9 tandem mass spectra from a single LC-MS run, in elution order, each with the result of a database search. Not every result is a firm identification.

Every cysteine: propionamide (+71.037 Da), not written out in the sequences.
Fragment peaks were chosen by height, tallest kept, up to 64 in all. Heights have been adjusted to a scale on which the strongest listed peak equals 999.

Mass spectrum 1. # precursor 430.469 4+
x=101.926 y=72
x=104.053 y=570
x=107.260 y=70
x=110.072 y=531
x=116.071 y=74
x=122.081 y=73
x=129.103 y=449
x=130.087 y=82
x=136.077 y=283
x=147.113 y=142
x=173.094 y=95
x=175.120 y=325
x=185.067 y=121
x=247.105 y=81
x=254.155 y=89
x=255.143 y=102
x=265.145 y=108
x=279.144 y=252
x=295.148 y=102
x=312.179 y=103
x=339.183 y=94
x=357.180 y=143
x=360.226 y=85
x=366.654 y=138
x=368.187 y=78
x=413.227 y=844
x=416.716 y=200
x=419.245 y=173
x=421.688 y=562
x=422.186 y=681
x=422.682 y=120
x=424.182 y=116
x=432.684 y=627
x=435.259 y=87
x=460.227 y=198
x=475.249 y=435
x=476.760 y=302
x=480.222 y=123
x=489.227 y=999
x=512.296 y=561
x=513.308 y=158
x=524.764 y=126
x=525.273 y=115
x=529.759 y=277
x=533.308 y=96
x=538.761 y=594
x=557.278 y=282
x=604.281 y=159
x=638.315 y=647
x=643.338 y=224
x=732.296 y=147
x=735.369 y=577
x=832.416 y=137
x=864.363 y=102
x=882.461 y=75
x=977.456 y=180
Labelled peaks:
104.053 imm M
110.072 imm H
175.120 y1
312.179 y2
413.227 y3
419.245 y7-H2O++
432.684 b8++
480.222 b9-H2O++
489.227 b9++
512.296 y4
529.759 b10-H2O++
538.761 b10++
604.281 b11++
643.338 y5
864.363 b8
977.456 b9
Interpretation: HT[Dehydrated]DGDRAEIVMVTHR
Estimated confidence: 0.30
Close rivals: HTD[Dehydrated]GDRAEIVMVTHR (0.20); HTDGD[Dehydrated]RAEIVMVTHR (0.20); HTDGDRAE[Dehydrated]IVMVTHR (0.15)
Positional isomers that this scan does not fully resolve.

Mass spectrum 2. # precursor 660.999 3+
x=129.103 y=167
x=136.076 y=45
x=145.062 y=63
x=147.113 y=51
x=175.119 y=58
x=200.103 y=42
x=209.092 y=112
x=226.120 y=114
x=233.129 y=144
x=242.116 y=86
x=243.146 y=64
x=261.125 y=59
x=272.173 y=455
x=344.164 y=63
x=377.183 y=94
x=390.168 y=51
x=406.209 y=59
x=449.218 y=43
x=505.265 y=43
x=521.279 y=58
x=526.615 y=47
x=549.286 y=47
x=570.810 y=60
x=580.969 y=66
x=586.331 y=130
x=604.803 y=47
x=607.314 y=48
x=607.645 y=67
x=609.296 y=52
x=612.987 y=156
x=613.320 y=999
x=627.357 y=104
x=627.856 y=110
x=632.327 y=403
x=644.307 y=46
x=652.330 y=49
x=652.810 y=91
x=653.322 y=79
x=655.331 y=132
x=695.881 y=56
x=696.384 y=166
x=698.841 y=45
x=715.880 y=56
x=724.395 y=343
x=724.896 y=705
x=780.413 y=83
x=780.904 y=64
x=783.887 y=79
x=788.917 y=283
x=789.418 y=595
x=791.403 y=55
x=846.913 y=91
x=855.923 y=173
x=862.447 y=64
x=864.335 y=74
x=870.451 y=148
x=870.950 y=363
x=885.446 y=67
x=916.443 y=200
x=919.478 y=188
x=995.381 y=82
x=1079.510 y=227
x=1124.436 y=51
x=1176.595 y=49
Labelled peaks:
136.076 imm Y
145.062 b2
175.119 y1
242.116 b3
272.173 y2
390.168 int PYE
521.279 y9++
570.810 y10++
586.331 y5
612.987 y16+++
627.357 y11++
627.856 y11++ 13C
655.331 precursor-NH3+++
695.881 y12++
715.880 y13-NH3++
724.395 y13++
780.413 y14-NH3++
788.917 y14++
846.913 b16-NH3++
870.451 y15++
885.446 y8
1176.595 b11-NH3
Interpretation: SGPYEGHLVRPSDGKEPR
Estimated confidence: 0.90
Formula: C85H133N27O28
Theoretical neutral mass: 1979.9813 Da
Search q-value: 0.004
Termini: one end was not made by the enzyme
Stretches of unproven order: S1-G2, P11-D13, G14-E16

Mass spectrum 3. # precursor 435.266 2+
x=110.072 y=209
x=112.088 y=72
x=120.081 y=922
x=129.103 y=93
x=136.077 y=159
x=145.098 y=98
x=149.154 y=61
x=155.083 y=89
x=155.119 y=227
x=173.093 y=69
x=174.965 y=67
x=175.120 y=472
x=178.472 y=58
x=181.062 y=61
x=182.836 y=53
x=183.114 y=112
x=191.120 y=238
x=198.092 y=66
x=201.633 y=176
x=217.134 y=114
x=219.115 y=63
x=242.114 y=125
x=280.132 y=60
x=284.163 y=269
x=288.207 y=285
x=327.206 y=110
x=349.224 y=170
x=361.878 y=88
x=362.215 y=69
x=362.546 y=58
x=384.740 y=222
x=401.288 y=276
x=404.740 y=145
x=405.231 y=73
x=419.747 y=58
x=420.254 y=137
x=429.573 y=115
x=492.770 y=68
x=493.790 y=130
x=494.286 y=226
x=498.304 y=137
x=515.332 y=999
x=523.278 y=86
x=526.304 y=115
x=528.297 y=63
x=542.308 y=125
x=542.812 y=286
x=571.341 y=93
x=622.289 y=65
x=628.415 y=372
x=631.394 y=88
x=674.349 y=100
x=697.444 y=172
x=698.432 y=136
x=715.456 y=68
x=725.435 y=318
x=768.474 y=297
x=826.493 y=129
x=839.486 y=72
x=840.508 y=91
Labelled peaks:
112.088 imm R-NH3
145.098 a2
155.083 b2-H2O
173.093 b2
175.120 y1
242.114 b3
288.207 y2
349.224 y6++
384.740 y7++
401.288 y3
498.304 y4-NH3
515.332 y4
628.415 y5
697.444 y6
768.474 y7
Interpretation: TAS[Dehydrated]LNIIR
Estimated confidence: 0.90
Formula: C38H68N12O11
Theoretical neutral mass: 868.5131 Da
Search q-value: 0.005
Stretches of unproven order: none

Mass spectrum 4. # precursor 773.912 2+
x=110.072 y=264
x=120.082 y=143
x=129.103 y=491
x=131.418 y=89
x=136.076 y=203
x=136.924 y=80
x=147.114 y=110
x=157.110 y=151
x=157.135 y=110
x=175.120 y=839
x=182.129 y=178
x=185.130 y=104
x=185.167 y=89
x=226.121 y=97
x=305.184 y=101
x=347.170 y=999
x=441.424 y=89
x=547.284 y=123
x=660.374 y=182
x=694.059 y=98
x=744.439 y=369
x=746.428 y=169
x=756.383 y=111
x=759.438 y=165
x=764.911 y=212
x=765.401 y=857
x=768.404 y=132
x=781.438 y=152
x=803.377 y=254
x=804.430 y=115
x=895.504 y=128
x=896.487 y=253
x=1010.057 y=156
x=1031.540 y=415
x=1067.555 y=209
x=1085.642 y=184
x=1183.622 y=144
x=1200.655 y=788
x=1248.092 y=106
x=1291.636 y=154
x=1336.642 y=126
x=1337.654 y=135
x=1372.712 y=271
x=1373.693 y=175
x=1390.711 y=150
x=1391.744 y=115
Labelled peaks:
120.082 imm F
157.110 y1-H2O
175.120 y1
347.170 y3
744.439 b6
764.911 precursor-H2O++
765.401 precursor-NH3++
803.377 y7
1183.622 b10-NH3
1200.655 b10
1291.636 y11
1372.712 b12
1373.693 y12-NH3
1390.711 y12
Interpretation: RVFIVEPLMDGDR
Estimated confidence: 0.80

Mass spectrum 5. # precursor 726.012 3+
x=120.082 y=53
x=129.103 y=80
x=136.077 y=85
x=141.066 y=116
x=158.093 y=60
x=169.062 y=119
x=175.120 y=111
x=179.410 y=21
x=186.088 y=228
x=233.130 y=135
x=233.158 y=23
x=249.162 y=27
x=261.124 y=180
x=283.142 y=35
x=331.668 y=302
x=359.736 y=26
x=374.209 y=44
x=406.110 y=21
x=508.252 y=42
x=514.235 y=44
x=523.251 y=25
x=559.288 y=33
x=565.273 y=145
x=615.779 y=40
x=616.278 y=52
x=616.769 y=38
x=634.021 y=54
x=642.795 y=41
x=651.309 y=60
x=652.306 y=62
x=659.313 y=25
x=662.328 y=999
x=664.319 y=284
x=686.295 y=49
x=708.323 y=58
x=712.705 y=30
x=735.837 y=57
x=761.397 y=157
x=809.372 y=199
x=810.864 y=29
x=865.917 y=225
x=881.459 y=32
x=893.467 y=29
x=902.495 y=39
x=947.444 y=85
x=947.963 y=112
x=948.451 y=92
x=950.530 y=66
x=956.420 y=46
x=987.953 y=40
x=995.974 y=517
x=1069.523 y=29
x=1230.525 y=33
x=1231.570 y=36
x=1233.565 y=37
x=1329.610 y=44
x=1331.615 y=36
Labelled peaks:
120.082 imm F
136.077 imm Y
158.093 a2
169.062 b2-NH3
175.120 y1
186.088 b2
233.130 int PY-CO
261.124 int PY
283.142 b3
331.668 y6++
374.209 int PYI
508.252 y4
514.235 y9++
559.288 b5
565.273 y5
642.795 y11++
662.328 y6
664.319 y16+++
708.323 b11++
735.837 y12++
761.397 y7
809.372 y13++
865.917 y14++
947.444 y15++
995.974 y16++
Interpretation: ANPYIFWKEEDVPGGFER with a sodium ion in place of a proton (+21.982 Da) (unlocalised)
Estimated confidence: 0.90

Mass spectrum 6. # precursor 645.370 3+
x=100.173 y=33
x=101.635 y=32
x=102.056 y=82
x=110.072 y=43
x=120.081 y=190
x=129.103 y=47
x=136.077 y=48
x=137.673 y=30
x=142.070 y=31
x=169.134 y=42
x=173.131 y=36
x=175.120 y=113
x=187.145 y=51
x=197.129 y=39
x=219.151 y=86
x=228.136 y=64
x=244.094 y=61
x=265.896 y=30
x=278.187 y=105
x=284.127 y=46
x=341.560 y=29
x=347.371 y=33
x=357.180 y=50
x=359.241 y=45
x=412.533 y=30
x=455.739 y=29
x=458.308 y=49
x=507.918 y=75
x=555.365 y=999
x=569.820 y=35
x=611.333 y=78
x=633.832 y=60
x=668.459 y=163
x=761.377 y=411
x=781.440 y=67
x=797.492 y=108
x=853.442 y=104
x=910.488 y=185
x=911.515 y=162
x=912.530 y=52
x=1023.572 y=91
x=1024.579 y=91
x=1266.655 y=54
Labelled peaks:
102.056 imm E
110.072 imm H
120.081 imm F
169.134 int PV-CO
175.120 y1
197.129 int PV
219.151 a2
228.136 int LN
244.094 int NE
278.187 y5++
357.180 int ELN
359.241 y3
455.739 b9++
458.308 y4
555.365 y5
611.333 b6
633.832 b12++
668.459 y6
781.440 b8
797.492 y7
910.488 b9
1023.572 b10
1024.579 b10 13C
1266.655 b12
Interpretation: FVAHGVGLELNELPVLAR
Estimated confidence: 0.85
Formula: C89H144N24O24
Theoretical neutral mass: 1933.0785 Da
Stretches of unproven order: F1-V6, G7-L8, L16-A17

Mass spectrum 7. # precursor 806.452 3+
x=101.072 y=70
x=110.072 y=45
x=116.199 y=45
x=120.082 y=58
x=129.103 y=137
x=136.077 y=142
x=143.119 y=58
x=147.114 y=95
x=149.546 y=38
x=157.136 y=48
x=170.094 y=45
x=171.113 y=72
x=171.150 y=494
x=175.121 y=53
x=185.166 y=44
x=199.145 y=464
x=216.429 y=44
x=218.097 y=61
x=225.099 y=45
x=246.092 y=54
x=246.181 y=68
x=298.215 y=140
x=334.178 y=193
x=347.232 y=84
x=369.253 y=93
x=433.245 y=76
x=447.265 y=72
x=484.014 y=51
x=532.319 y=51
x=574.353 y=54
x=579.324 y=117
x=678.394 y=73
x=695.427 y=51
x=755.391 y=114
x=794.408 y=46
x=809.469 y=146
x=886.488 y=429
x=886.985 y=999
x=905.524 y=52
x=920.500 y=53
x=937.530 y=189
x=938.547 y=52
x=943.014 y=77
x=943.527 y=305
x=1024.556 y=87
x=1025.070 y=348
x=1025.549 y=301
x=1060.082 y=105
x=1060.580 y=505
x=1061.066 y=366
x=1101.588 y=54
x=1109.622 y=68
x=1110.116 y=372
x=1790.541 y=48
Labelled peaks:
101.072 imm Q
120.082 imm F
129.103 y1-H2O
136.077 imm Y
143.119 int VA-CO
147.114 y1
171.113 int VA
171.150 a2
199.145 b2
246.181 y2
298.215 b3
334.178 int VAY
347.232 y3
369.253 b4
447.265 int VAYL
532.319 b5
574.353 y5
886.985 y15++
943.527 y16++
1025.070 y17++
1060.580 y18++
1101.588 y19-NH3++
1110.116 y19++
Interpretation: VVVAYLPNN[Deamidated]FPRFPEVVQTVK
Estimated confidence: 0.45
Close rivals: VVVAYLPN[Deamidated]NFPRFPEVVQTVK (0.35)
Positional isomers that this scan does not fully resolve.

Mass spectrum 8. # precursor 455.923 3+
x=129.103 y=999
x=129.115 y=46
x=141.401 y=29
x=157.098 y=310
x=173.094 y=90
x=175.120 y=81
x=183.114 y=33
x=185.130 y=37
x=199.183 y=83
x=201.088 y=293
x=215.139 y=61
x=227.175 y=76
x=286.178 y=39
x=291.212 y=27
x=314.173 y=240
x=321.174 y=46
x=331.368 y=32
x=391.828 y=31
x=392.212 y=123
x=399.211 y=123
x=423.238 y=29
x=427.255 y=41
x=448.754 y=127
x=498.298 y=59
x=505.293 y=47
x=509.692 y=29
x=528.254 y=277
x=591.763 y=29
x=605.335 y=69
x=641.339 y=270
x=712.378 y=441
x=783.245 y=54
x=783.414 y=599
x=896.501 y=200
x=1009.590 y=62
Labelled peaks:
129.103 a2
129.115 imm R
157.098 b2
173.094 int AE-CO
175.120 y1
185.130 int LA
199.183 int LL-CO
201.088 int AE
227.175 int LL
314.173 int AEL
321.174 y5++
392.212 y7++
399.211 y3
427.255 int AELL
448.754 y8++
505.293 y9++
528.254 y4
605.335 y11++
641.339 y5
712.378 y6
783.414 y7
896.501 y8
1009.590 y9
Interpretation: GVAELLAAIESHR
Estimated confidence: 0.99
Formula: C59H100N18O19
Theoretical neutral mass: 1364.7412 Da
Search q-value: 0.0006
Termini: one end was not made by the enzyme
Stretches of unproven order: G1-V2, A3-E4, S11-H12

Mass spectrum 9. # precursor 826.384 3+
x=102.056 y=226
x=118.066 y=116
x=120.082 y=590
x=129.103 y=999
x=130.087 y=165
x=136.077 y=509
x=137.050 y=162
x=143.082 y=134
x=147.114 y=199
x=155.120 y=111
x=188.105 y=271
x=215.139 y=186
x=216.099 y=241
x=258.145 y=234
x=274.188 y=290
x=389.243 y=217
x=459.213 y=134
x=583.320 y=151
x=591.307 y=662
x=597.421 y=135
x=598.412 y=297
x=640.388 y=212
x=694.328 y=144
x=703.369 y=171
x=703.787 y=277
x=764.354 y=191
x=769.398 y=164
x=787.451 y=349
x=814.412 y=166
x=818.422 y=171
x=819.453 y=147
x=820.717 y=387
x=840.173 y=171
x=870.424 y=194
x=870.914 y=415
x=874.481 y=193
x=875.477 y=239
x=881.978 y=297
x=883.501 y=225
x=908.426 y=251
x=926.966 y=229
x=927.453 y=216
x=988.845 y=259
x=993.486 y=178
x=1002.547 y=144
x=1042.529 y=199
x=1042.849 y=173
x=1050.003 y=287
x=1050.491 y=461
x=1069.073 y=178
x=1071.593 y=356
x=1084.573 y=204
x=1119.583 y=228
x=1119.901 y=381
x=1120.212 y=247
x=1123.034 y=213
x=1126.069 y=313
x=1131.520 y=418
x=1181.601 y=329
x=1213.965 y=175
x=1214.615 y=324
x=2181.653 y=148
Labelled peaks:
102.056 imm E
120.082 imm F
129.103 y1-H2O
130.087 y1-NH3
136.077 imm Y
147.114 y1
188.105 a2
216.099 b2
703.369 y7-H2O
764.354 y15++
820.717 precursor-NH3+++
870.424 y17++
875.477 y9
926.966 y18++
1050.003 y20++
1071.593 y11
1123.034 y21-NH3++
1131.520 y21++
Interpretation: NTYDMIIVDSTDPVGPAEGLFGK with a calcium ion in place of two protons (+37.947 Da); the site is not settled
Estimated confidence: 0.40

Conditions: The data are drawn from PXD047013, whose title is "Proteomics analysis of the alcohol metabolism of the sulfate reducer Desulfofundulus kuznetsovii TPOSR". Sample species: Desulfofundulus sp. TPOSR. Sample conditions: strain: TPOSR (DSM 110707); genome: GCF_011393055.1; material: cells; treatment: lactate (20 mM) as electron donor; time: mid-exponential phase. The peptides come from proteins digested with trypsin. Mass spectrometer Orbitrap Exploris 480, fragmentation HCD.